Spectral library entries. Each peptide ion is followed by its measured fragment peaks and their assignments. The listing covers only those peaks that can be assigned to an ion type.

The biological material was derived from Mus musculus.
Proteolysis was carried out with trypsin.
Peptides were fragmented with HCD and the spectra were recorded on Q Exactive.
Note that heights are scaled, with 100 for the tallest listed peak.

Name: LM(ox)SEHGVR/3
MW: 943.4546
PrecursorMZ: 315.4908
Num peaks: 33
72.081 5 V immonium
84.044 3 E-H2O immonium
86.097 100 L/I immonium
102.055 4 E immonium
110.071 22 H immonium
112.087 2 R-NH3 immonium
158.092 3 y1-NH3
175.118 12 y1
189.086 3 SE-CO internal
195.087 2 HG internal
197.128 1 b2-CH4SO
199.070 2 SE-H2O internal
207.079 2 M(ox)S-CO internal
217.081 2 SE internal
234.637 30 y4++
235.074 3 M(ox)S internal
261.127 1 b2
267.108 1 EH internal
274.186 3 y2
290.152 7 y5-H2O++
294.158 2 precursor-CH4SO+++
299.158 3 y5++
331.207 30 y3
333.668 16 y6-H2O++
342.674 12 y6++
384.192 17 y7-CH4SO++
407.186 3 y7-H2O++
416.191 8 y7++
451.240 2 y4-NH3
468.266 22 y4
579.301 1 y5-H2O
597.308 7 y5
684.339 6 y6
Chance of being right: 99%

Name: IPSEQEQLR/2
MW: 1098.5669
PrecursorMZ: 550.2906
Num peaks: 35
84.045 5 E-H2O immonium
86.097 77 L/I immonium
101.071 4 Q immonium
102.055 7 E immonium
112.087 4 R-NH3 immonium
157.097 21 PS-CO internal
158.092 4 y1-NH3
167.081 5 PS-H2O internal
175.118 21 y1
183.149 14 a2
185.091 21 PS internal
189.086 4 SE-CO internal
211.143 10 b2
217.081 5 SE internal
288.202 8 y2
296.124 11 PSE-H2O internal
314.134 5 PSE internal
345.140 2 SEQ internal
399.233 2 y3-NH3
416.260 11 y3
442.192 3 PSEQ internal
484.743 7 y8-H2O++
493.748 77 y8++
545.304 18 y4
656.332 7 y5-NH3
673.362 34 y5
699.293 3 PSEQEQ internal
784.392 4 y6-H2O
785.371 2 y6-NH3
802.403 32 y6
871.428 8 y7-H2O
872.417 4 y7-NH3
889.436 100 y7
968.477 3 y8-H2O
986.487 35 y8
Chance of being right: 99%

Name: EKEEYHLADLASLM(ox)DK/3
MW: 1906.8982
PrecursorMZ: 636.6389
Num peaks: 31
136.075 100 Y immonium
147.112 69 y1
240.133 56 b2-H2O
258.144 24 b2
262.138 26 y2
300.154 24 LAD internal
345.176 41 y3-CH4SO
399.675 52 b6-H2O++
408.679 40 b6++
409.174 47 y3
458.261 18 y4-CH4SO
498.217 19 b4-H2O
545.293 45 y5-CH4SO
549.247 60 b9-H2O++
559.214 25 EEYH internal
609.290 87 y5
615.308 25 y11++
616.328 40 y6-CH4SO
661.286 20 b5-H2O
680.324 67 y6
729.409 29 y7-CH4SO
775.406 64 y7-H2O
793.410 29 y7
798.339 71 b6-H2O
816.350 26 b6
844.438 33 y8-CH4SO
908.440 49 y8
915.473 55 y9-CH4SO
979.475 61 y9
1028.559 28 y10-CH4SO
1097.488 33 b9-H2O
Chance of being right: 99%

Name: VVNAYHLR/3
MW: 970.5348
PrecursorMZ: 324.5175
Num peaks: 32
72.081 100 V immonium
86.096 21 L/I immonium
87.055 3 N immonium
110.071 7 H immonium
112.087 1 R-NH3 immonium
136.075 9 Y immonium
158.092 9 y1-NH3
171.148 16 a2
175.118 13 y1
186.086 4 NA internal
186.123 1 VN-CO internal
199.143 2 b2
213.133 6 y3++
214.118 5 VN internal
251.149 1 HL internal
285.155 1 VNA internal
288.202 9 y2
294.665 5 y4++
301.129 3 YH internal
330.184 4 y5++
349.149 1 NAY internal
372.166 2 AYH internal
378.692 2 y6-NH3++
387.204 3 y6++
408.234 2 y3-NH3
414.213 1 YHL internal
425.260 17 y3
571.298 1 y4-NH3
588.323 11 y4
659.360 10 y5
756.374 2 y6-NH3
773.402 7 y6
Chance of being right: 99%